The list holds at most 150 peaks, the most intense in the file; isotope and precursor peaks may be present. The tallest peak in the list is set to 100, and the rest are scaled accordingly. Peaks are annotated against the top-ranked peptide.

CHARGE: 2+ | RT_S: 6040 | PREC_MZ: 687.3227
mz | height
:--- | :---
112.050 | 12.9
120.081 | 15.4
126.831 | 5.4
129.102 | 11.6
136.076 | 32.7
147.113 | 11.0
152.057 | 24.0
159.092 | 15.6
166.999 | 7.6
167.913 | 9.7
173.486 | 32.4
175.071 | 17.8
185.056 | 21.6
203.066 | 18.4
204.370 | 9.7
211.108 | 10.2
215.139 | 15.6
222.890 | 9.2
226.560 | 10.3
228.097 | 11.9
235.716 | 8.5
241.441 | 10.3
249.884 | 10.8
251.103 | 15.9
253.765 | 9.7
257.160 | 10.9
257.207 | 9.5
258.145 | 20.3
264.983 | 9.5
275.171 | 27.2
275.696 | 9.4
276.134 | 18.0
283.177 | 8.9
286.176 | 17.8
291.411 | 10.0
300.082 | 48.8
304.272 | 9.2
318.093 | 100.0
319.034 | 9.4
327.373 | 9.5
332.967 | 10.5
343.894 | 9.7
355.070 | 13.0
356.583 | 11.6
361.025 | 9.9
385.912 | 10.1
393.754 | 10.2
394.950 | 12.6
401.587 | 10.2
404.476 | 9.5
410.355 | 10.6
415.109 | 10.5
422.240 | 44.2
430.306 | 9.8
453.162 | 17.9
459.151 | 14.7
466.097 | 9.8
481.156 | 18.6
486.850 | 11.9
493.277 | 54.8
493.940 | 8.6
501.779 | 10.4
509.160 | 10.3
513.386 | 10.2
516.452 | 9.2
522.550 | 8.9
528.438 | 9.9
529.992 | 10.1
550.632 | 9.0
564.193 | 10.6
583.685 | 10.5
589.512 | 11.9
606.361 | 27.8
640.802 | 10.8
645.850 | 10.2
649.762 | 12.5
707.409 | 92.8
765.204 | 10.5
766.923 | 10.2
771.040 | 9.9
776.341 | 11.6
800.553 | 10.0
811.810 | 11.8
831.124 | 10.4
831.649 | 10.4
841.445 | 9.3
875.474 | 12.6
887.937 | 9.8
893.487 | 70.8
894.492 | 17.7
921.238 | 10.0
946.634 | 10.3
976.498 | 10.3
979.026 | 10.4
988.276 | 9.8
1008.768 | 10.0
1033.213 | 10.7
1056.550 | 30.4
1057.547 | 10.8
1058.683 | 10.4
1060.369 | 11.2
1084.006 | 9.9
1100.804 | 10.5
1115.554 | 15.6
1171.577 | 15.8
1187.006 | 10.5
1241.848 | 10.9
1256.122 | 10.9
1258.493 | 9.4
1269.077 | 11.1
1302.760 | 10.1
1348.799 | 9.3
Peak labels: y1 = 147.113; y2 = 275.171; y3 = 422.240; y4 = 493.277; y5 = 606.361; y6 = 707.409; y7 = 893.487; y8 = 1056.550; y9 = 1171.577; b2 = 203.066; b3 = 318.093; b4 = 481.156; y1-H2O = 129.102; y2-H2O = 257.160; y2-NH3 = 258.145; y7-H2O = 875.474; b2-H2O = 185.056; b3-H2O = 300.082; a2 = 175.071; a4 = 453.162; int(TL) = 215.139; int(FQ) = 276.134; int(TLA) = 286.176; imm. F = 120.081; imm. Y = 136.076; imm. W = 159.092; y7 isotope = 894.492; y8 isotope = 1057.547
Match: DSDYWTLAFQK
How sure: 99%
Formula: C64H88N14O20
Precursor mass error: +0.7 ppm
Backbone bonds with an ion: 9 of 10
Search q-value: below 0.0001
Source protein: Nucleoside phosphorylase domain-containing protein (CHLRE_08g363300v5, A0A2K3DGN8)
Species: Chlamydomonas reinhardtii
Residues whose order the peaks leave open: D1-S2

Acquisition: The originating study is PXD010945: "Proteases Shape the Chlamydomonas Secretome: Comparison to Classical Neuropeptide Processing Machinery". The sample derives from Chlamydomonas reinhardtii. Conditions of this sample: material: soluble secretome of mating gametes; extract: SDS-PAGE gel slice, tryptic digest. The digest was prepared with trypsin. The measurements were made on Orbitrap Fusion.